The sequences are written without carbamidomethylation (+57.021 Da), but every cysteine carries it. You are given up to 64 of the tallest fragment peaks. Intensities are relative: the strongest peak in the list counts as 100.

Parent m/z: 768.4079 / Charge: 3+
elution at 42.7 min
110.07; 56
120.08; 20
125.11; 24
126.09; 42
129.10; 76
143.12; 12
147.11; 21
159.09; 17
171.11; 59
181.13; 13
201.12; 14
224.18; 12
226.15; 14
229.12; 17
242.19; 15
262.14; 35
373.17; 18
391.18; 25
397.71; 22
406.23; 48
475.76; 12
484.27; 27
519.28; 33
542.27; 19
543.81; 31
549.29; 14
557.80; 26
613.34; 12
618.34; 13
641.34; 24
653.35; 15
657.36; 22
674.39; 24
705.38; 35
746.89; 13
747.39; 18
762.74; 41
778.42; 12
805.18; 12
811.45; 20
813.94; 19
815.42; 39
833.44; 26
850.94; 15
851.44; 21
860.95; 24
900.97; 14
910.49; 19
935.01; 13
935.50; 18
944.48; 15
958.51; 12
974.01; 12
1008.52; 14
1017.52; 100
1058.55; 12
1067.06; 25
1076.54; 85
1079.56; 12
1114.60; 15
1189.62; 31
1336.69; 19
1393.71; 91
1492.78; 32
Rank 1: (+42.01)-KVSFVAHVGFLGWQSVKEDK (confidence 90%)
Molecular formula: C108H163N27O29
Error: -4.0 ppm
Matched intensity: 76%
Bonds covered: 17 of 19
Precursor neutral mass: 2302.202 Da
What each peak is: 147.11 (y1) | 262.14 (y2) | 391.18 (y3) | 519.28 (y4) | 618.34 (y5) | 705.38 (y6) | 833.44 (y7) | 1076.54 (y9) | 1189.62 (y10) | 1336.69 (y11) | 1393.71 (y12) | 1492.78 (y13) | 746.89 (y13(2+)) | 815.42 (y14(2+)) | 850.94 (y15(2+)) | 974.01 (y17(2+)) | 1017.52 (y18(2+)) | 1067.06 (y19(2+)) | 171.11 (b1) | 674.39 (b6) | 811.45 (b7) | 406.23 (b7(2+)) | 484.27 (b9(2+)) | 1114.60 (b10) | 557.80 (b10(2+)) | 129.10 (y1-H2O) | 373.17 (y3-H2O) | 1008.52 (y18-H2O(2+)) | 1058.55 (y19-NH3(2+)) | 657.36 (b6-NH3) | 397.71 (b7-NH3(2+)) | 475.76 (b9-NH3(2+)) | 549.29 (b10-NH3(2+)) | 143.12 (a1) | 242.19 (a2) | 762.74 (parent-NH3(3+)) | 110.07 (imm H) | 120.08 (imm F) | 159.09 (imm W) | 747.39 (y13(2+)+i) | 851.44 (y15(2+)+i)

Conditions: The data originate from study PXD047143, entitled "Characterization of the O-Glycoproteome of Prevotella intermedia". Sample species: Prevotella intermedia ATCC 25611 = DSM 20706. Sample conditions: strain: ATCC 25611. The peptides come from proteins digested with trypsin. Acquisition instrument: Orbitrap Fusion Lumos.